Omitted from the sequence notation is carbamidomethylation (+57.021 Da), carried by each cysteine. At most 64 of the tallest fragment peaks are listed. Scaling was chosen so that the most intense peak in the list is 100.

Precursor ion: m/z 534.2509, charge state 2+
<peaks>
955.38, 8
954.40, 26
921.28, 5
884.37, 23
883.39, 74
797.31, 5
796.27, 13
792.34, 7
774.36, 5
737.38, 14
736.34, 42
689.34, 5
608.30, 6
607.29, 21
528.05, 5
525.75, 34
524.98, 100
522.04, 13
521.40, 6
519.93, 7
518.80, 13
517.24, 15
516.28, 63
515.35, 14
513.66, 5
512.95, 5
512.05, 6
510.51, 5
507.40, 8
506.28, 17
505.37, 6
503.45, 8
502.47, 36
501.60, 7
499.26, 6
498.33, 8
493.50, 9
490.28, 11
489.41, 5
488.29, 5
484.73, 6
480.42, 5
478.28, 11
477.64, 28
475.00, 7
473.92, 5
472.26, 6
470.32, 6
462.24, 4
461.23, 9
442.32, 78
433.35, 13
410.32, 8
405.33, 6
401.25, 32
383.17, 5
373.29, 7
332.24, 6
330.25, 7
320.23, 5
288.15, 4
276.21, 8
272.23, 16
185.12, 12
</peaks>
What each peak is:
* 276.21 = y2
* 405.33 = y3
* 506.28 = y4
* 607.29 = y5
* 736.34 = y6
* 883.39 = y7
* 442.32 = y7 2+
* 954.40 = y8
* 477.64 = y8 2+
* 185.12 = b2
* 332.24 = b3
* 461.23 = b4
* 792.34 = b7
* 921.28 = b8
* 488.29 = y4-H2O
* 774.36 = b7-H2O
* 524.98 = p-H2O 2+
* 507.40 = y4 13C
* 608.30 = y5 13C
* 737.38 = y6 13C
* 884.37 = y7 13C
* 955.38 = y8 13C
Interpretation: IAM[Oxidation]ETTEEK, probability 99%
Mods: oxidation on M3
Formula: C43H74N10O19S
Calculated monoisotopic mass: 1066.4852 Da
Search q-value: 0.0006
Taxon: Magallana gigas

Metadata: The biological material was derived from Magallana gigas. Experimental condition: material: gill mitochondria; extract: phosphoprotein-enriched mitochondrial proteins. The proteins were cleaved with trypsin. Low-resolution MS/MS; allow 0.5 m/z on fragment masses.